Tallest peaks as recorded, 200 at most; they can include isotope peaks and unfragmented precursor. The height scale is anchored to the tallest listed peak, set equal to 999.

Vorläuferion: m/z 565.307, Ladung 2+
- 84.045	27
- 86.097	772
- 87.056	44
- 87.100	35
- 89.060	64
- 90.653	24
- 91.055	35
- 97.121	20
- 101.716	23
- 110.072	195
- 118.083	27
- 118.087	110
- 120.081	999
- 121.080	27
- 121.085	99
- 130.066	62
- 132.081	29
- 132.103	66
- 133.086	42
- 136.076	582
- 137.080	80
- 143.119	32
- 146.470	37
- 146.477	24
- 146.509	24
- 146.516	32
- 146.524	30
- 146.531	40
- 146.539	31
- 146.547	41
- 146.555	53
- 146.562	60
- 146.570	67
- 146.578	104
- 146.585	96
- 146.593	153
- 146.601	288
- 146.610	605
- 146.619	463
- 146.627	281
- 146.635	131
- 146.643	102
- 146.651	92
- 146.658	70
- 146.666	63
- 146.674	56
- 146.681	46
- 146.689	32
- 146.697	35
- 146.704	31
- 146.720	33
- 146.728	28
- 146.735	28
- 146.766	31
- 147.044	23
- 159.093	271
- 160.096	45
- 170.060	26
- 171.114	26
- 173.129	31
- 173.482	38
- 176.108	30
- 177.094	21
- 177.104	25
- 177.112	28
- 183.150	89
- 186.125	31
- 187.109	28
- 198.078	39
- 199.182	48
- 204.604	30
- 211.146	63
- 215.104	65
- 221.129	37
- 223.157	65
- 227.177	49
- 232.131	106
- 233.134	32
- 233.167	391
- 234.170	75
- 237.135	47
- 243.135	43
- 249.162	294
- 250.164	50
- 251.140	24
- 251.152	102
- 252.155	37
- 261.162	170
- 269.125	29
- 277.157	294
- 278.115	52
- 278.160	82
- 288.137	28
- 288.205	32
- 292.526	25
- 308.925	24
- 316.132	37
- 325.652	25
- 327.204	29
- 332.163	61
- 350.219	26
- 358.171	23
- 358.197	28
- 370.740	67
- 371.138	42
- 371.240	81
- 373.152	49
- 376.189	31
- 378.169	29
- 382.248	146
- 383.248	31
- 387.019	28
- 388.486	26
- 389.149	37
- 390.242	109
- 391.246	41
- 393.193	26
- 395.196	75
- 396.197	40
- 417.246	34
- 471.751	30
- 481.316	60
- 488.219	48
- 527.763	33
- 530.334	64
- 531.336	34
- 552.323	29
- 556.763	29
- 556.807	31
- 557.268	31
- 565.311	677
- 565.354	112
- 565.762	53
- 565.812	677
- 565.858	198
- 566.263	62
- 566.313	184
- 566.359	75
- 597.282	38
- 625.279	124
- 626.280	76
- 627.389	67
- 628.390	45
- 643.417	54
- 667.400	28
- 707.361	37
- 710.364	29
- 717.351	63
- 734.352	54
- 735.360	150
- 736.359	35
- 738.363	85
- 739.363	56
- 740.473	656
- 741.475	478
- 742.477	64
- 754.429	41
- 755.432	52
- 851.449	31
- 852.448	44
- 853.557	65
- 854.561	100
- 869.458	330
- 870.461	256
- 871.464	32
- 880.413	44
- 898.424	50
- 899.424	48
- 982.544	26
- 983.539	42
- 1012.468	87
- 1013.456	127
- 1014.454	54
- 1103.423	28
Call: FLDSWVHII
Assignment confidence: 99%
Modified residues: none | Molecular formula: C56H80N12O13 | Theoretical neutral mass: 1128.5968 Da | Share of listed intensity explained: 35% | Bonds covered: 7 of 8 | Protein match: Tuftelin-interacting protein 11 (TFIP11, Q9UBB9) | Protein's organism: Homo sapiens | Measured neutral mass: 1128.599 Da | Residues whose order the peaks leave open: H7-I8
What each peak is: 132.103 y1 +I, 382.248 y3 +HI, 481.316 y4 +V, 667.400 y5 +W, 754.429 y6 +S, 869.458 y7 +D, 982.544 y8 +L, 261.162 b2 +FL, 376.189 b3 +D, 227.177 y2-H2O, 851.449 y7-H2O, 233.167 a2, 565.311 prec 2+, 350.219 VHI internal, 371.138 DSW-H2O internal, 389.149 DSW internal, 488.219 DSWV internal, 86.097 imm. L/I, 110.072 imm. H, 120.081 imm. F, 159.093 imm. W, 87.100 imm. L/I isotope, 121.085 imm. F isotope, 160.096 imm. W isotope, 234.170 a2 isotope, 383.248 y3 isotope, 565.812 prec 2+ isotope, 566.313 prec 2+ 2nd isotope, 870.461 y7 isotope, 871.464 y7 2nd isotope
Another precursor seems to contribute: YLIPLLERL/2 at m/z 565.35, with 277.157 b2, 288.205 y2, 390.242 b3, 417.246 y3, 530.334 y4, 643.417 y5, 740.473 y6, 853.557 y7

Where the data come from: This one is from Homo sapiens. Sample details: run type: fraction series; strain: SK-N-MC expressing HLA-A*02:01; material: cells; health: Ewing sarcoma; treatment: interferon gamma; dose: 100 IU/mL; time: 24 h; extract: HLA class I peptides (bb7.2 immunoprecipitation); fraction: 2. Keep in mind that nobody digested this sample with a protease before measuring it. Instrument: Orbitrap Fusion (fragmentation by HCD).